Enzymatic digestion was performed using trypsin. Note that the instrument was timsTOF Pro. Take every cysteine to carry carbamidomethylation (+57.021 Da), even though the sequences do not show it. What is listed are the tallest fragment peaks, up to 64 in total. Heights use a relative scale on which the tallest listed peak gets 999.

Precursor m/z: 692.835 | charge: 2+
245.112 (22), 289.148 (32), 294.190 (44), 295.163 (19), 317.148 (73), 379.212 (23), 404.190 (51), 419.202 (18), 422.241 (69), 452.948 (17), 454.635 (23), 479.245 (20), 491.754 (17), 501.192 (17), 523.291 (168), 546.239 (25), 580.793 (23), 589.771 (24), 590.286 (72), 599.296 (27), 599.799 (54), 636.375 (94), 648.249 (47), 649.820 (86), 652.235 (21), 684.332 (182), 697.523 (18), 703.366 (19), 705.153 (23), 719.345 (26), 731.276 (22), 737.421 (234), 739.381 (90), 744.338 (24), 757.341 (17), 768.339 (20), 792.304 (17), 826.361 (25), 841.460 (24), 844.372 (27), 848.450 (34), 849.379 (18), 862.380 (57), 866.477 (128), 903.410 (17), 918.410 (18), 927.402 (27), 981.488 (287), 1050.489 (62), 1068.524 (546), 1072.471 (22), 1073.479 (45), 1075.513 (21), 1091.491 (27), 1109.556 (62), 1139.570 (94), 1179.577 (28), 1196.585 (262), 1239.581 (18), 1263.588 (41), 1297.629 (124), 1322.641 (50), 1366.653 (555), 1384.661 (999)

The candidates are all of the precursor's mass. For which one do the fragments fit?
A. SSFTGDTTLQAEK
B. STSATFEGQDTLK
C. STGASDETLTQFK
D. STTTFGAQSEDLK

STGASDETLTQFK, listed as C.

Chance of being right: 99%
Matched peaks: 317.148: b4, 422.241: y3, 501.192: b6-H2O, 523.291: y4, 590.286: y11-NH3++, 636.375: y5, 648.249: b7, 684.332: p-NH3++, 737.421: y6, 844.372: b9-H2O, 848.450: y7-H2O, 862.380: b9, 981.488: y8, 1068.524: y9, 1073.479: b11-H2O, 1091.491: b11, 1139.570: y10, 1196.585: y11, 1297.629: y12, 1384.661: p